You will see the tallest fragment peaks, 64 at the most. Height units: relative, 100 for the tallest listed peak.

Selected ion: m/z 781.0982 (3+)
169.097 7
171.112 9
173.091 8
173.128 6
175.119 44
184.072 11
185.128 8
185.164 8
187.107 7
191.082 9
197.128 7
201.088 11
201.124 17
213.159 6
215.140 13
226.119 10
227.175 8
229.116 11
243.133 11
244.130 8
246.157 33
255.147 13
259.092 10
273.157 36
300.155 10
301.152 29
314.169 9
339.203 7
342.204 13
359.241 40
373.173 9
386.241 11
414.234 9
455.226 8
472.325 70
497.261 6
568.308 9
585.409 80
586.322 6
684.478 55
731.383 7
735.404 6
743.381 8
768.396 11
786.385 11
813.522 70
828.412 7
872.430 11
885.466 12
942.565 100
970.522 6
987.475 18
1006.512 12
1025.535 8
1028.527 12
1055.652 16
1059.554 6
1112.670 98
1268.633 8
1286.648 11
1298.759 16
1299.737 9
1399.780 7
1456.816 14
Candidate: GSGVITAAEVGTWGLEEVLLLAR, 99%
Modified residues: none | Elemental formula: C105H173N27O33 | Calculated mass: 2340.2689 Da | Mass error: +1.6 ppm | Explained intensity: 81% | Cleavages seen: 15 of 22 | Protein: Arylmalonate decarboxylase (SRIMR7_26085, A0ABY3Z644) | Protein positions: 152-174 | Measured neutral mass: 2340.273 Da | Stretches of unproven order: G1-V4, T6-A7, A8-V10, G11-T12
Fragment assignments: 171.11 GL internal, 173.09 TA internal, 175.12 y1, 184.07 b3-H2O, 185.13 LA internal, 185.16 VI-CO internal, 197.13 IT-H2O internal, 201.09 AE internal, 213.16 VI internal, 215.14 IT internal, 226.12 SGV-H2O internal, 227.18 LL internal, 243.13 LE internal, 244.13 SGV internal, 246.16 y2, 259.09 EE internal, 273.16 a4, 300.16 AEV internal, 301.15 b4, 342.20 EVL internal, 359.24 y3, 373.17 TAAE internal, 386.24 a5, 414.23 b5, 472.33 y4, 568.31 b7-H2O, 585.41 y5, 586.32 b7, 684.48 y6, 768.40 b9-H2O, 813.52 y7, 885.47 b10, 942.57 y8, 1025.54 b12-H2O, 1055.65 y9, 1112.67 y10, 1268.63 b14-H2O, 1286.65 b14, 1298.76 y11, 1456.82 y13

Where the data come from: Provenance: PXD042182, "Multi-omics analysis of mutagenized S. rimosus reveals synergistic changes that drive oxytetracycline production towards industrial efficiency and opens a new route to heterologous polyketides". Species sampled: Streptomyces rimosus subsp. rimosus. Enzyme used for proteolysis: trypsin. Instrument for these spectra: Q Exactive HF. These are deconvoluted peaks, so an ion of higher charge, the precursor included, can appear at its 1+ m/z.